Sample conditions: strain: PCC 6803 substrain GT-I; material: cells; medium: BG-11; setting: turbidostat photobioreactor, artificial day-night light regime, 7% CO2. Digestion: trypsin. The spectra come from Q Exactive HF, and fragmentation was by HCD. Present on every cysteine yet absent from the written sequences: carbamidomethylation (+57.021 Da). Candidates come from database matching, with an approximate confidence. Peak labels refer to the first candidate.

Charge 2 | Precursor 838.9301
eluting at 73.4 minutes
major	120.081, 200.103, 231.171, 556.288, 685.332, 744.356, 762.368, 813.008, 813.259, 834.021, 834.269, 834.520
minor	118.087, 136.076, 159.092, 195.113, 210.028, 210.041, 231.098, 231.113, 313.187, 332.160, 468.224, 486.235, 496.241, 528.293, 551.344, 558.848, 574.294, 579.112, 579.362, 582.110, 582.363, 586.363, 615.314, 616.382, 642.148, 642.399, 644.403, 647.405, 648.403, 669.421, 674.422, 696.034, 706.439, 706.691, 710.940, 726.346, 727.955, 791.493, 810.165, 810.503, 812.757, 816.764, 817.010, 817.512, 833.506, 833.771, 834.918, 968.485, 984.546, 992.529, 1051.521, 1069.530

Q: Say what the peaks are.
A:
| m/z | ion |
|---|---|
| 118.09 | y1 +V |
| 231.17 | y2 +L |
| 992.53 | y9 |
| 200.10 | b2 +AQ |
| 313.19 | b3 +L |
| 556.29 | b5 +GW |
| 685.33 | b6 +E |
| 968.49 | b9 +PSV |
| 1069.53 | b10 +T |
| 1051.52 | b10-H2O |
| 528.29 | a5 |
| 486.24 | internal LGWE |
| 120.08 | immonium F |
| 159.09 | immonium W |

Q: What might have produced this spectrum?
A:
1. AQLGWEPSVTFTELV	99%

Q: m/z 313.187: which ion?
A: The peak at m/z 313.187 is b3: the first 3 residues (AQL), charge 1+.

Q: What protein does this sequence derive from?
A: GDP-mannose 4,6-dehydratase (rfbD, P72586), residues 306 to 320.

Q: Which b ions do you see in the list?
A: b2, b3, b5, b6, b9 and b10.

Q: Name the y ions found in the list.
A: y1, y2 and y9.